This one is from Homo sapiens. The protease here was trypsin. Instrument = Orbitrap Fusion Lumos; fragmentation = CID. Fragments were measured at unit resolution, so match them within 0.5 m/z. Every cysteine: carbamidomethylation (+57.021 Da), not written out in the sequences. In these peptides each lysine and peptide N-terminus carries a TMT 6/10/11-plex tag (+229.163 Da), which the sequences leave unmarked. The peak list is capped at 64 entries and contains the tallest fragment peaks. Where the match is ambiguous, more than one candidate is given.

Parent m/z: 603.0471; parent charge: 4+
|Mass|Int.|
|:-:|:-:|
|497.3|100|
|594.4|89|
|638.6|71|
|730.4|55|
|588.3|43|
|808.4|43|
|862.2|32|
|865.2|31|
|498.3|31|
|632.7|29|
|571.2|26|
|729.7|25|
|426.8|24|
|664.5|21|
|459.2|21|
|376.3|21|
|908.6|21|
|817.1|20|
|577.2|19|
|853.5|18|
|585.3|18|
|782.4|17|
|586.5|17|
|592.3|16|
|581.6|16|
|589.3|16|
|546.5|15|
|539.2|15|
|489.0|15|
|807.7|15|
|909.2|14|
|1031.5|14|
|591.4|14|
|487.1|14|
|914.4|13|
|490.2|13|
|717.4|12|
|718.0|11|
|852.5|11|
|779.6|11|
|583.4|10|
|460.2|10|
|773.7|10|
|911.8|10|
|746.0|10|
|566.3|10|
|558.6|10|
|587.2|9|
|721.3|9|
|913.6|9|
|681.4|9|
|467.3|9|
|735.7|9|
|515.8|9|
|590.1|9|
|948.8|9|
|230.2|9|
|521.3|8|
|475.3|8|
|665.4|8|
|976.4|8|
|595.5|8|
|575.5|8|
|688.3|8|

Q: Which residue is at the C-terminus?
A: Arginine [R].

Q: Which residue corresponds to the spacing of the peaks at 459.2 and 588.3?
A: The spacing of 129.1 matches glutamate (E), whose residue mass is 129.0.

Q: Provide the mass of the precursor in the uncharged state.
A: A neutral mass of 2408.159 Da follows from (m/z − 1.00728) × 4.

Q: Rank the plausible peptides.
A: GPLPSNGVMHVDECVEFHR
Est. probability: 0.99
Next best: -

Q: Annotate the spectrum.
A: 459.2: y3; 497.3: b3; 498.3: b3 13C; 588.3: y4; 589.3: y4 13C; 594.4: b4; 595.5: b4 13C; 638.6: y16+++; 664.5: y10++; 681.4: b5; 717.4: b12++; 779.6: y12++; 852.5: b7; 862.2: b14++; 865.2: y14++; 908.6: y15++; 976.4: y7